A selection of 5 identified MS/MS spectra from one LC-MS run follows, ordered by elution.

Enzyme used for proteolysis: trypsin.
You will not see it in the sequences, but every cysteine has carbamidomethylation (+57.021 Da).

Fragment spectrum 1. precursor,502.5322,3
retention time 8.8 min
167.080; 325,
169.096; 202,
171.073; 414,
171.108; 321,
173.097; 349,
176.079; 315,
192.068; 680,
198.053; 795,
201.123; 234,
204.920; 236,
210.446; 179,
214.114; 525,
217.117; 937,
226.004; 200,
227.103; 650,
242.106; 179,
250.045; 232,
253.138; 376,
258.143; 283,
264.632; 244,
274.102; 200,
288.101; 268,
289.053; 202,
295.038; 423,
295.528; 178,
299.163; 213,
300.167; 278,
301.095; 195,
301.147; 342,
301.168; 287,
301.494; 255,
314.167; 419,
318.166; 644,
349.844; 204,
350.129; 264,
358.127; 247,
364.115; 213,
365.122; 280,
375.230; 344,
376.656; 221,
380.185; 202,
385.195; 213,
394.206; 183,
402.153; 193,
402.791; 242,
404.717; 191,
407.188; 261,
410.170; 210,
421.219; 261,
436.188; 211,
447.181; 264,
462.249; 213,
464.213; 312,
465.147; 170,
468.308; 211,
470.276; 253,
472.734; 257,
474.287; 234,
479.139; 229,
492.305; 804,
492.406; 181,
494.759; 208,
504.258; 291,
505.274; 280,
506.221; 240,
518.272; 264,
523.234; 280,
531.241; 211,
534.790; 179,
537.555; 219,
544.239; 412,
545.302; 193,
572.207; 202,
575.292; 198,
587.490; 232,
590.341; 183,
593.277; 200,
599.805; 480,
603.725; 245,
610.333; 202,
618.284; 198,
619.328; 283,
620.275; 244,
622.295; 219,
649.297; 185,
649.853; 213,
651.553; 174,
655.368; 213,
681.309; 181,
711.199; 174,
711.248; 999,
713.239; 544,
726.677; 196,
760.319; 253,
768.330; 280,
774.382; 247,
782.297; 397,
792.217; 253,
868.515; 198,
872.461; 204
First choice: DKYGEMADCCEK
Match probability: 0.85
Assignments:
ion	m/z
b(2)-NH3	227.103
y(2)-H2O	258.143
b(3)	407.188
y(3)	436.188
b(4)-NH3	447.181
b(4)	464.213
y(5)	711.248

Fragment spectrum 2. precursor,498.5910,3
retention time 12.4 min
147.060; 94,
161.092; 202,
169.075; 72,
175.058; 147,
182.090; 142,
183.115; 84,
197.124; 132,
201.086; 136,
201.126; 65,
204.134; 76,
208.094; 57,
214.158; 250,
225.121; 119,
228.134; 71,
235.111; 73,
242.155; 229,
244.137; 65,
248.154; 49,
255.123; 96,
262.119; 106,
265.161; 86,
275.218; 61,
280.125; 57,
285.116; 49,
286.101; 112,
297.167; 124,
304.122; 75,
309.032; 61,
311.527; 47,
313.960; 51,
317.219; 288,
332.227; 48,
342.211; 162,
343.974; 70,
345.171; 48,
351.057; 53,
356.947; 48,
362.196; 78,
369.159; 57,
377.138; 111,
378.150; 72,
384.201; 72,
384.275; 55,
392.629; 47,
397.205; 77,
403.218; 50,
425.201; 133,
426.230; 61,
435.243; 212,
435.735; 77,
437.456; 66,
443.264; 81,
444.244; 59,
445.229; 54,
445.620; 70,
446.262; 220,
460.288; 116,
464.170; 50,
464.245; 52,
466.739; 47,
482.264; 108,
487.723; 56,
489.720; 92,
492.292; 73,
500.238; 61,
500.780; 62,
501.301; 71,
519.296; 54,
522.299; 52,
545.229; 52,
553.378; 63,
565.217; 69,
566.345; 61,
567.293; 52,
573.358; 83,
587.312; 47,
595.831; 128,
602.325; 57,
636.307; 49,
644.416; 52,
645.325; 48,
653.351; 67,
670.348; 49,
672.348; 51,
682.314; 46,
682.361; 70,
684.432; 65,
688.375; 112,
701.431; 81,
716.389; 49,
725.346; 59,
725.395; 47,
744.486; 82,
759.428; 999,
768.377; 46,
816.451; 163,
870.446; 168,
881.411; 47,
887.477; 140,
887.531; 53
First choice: TSDFNLDQLQGKK
Match probability: 0.90
Assignments:
ion	m/z
a(2)	161.092
b(3)-H2O	286.101
y(3)	332.227
y(4)-NH3	443.264
y(4)	460.288
y(9)++	522.299
b(5)	565.217
y(10)-NH3++	587.312
y(10)++	595.831
y(11)++	653.351
y(6)	701.431
y(7)	816.451

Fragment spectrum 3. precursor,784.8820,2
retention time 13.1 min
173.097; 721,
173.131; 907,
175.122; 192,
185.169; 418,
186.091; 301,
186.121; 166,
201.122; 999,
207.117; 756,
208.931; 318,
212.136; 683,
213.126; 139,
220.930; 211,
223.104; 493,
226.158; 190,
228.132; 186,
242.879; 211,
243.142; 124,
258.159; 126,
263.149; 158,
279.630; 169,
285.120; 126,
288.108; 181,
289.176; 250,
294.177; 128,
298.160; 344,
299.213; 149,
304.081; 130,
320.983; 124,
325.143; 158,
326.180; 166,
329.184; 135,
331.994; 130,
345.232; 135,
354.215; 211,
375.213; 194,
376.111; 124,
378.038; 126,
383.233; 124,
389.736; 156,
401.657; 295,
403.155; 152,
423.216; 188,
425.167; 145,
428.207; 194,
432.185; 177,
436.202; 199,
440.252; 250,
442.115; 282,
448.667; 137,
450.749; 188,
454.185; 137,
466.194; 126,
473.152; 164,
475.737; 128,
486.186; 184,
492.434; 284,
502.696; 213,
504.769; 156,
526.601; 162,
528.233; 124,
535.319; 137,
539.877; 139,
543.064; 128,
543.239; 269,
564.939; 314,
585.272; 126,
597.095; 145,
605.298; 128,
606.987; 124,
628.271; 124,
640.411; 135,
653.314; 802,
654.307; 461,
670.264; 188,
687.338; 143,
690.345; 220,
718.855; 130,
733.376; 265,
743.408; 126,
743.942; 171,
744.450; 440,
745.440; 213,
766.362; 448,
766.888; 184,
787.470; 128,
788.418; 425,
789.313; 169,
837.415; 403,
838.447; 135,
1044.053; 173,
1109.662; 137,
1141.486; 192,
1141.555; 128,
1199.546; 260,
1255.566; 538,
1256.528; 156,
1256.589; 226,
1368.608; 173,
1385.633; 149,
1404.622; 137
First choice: ISIGGGSCAISGGYGGR
Match probability: 0.90
Assignments:
ion	m/z
a(2)	173.131
y(1)	175.122
b(2)	201.122
y(14)++	628.271
y(9)	837.415
y(12)	1141.486
y(14)	1255.566
y(15)	1368.608

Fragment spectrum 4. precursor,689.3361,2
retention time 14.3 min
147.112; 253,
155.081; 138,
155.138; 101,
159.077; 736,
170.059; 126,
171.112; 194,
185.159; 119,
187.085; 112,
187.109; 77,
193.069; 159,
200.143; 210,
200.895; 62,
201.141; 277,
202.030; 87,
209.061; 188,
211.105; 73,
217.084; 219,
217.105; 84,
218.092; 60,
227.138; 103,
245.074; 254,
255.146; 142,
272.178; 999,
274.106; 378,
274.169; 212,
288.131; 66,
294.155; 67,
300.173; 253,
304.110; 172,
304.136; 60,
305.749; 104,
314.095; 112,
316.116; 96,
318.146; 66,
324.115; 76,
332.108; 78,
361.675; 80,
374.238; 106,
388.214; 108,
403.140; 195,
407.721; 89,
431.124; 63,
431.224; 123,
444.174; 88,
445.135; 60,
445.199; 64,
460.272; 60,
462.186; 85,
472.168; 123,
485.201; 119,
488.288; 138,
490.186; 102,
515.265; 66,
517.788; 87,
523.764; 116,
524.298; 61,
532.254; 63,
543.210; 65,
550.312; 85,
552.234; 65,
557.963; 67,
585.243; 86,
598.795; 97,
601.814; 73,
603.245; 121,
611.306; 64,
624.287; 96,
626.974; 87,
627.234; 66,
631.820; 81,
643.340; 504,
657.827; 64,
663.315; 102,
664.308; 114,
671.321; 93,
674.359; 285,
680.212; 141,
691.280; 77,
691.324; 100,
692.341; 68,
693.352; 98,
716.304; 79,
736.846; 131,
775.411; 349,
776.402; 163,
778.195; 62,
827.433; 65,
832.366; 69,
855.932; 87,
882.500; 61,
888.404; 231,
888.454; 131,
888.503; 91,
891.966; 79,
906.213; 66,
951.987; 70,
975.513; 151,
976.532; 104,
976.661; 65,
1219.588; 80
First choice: SADESLTWNNLK
Match probability: 0.99
Assignments:
ion	m/z
y(1)	147.112
b(2)	159.077
b(3)	274.106
int. ADE	316.116
int. DES	332.108
y(3)	374.238
y(6)++	388.214
b(4)	403.140
a(5)	462.186
b(5)-H2O	472.168
y(4)	488.288
b(5)	490.186
int. LTWN	515.265
b(6)-H2O	585.243
y(5)	674.359
y(6)	775.411
y(7)	888.503
y(8)	975.513
y(10)	1219.588

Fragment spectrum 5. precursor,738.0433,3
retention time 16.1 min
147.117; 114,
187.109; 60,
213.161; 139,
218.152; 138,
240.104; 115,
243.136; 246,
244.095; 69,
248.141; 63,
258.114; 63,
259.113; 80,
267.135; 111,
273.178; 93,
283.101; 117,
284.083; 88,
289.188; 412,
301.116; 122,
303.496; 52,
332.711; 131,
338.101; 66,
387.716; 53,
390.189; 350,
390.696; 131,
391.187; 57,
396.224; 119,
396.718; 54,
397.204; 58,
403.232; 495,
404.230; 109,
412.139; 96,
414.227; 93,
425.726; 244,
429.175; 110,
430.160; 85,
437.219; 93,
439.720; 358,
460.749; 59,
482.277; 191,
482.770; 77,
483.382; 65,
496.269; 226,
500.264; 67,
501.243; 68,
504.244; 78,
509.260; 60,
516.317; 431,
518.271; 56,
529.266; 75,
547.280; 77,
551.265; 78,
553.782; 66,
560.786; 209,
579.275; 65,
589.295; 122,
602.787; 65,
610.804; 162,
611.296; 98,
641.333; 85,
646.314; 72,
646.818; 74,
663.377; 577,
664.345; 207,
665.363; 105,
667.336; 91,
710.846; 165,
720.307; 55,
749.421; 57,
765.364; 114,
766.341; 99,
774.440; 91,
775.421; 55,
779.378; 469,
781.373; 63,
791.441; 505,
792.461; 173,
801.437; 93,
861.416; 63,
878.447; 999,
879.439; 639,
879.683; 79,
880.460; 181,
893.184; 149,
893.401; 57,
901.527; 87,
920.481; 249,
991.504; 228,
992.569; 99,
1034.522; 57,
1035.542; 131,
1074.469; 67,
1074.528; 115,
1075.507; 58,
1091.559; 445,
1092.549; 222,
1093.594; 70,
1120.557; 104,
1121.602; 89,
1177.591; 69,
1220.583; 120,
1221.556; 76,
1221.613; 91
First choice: LGEHNIDVLEGNEQFINAAK at M+1
Match probability: 0.90
Assignments:
ion	m/z
int. VL	213.161
y(2)	218.152
int. LE	243.136
int. NE	244.095
y(3)	289.188
int. EGN	301.116
y(7)-NH3++	387.716
b(7)++	390.189
y(7)++	396.224
y(4)	403.232
int. GNEQ	429.175
int. EGNE	430.160
b(4)	437.219
b(8)++	439.720
y(8)++	460.749
b(9)++	496.269
y(9)-NH3++	509.260
y(5)	516.317
b(5)	551.265
b(10)++	560.786
b(11)++	589.295
y(11)++	610.804
b(12)++	646.314
b(12)++ M+1	646.818
y(6)	663.377
b(6)	664.345
y(12)++	667.336
b(13)++	710.846
b(14)-NH3++	766.341
b(7)	779.378
y(7)	791.441
b(8)-NH3	861.416
b(8)	878.447
y(16)-NH3++	879.439
y(8)	920.481
b(9)	991.504
y(9)	1034.522
y(10)-NH3	1074.528
y(10)	1091.559
b(10)	1120.557
b(11)	1177.591
y(11)	1220.583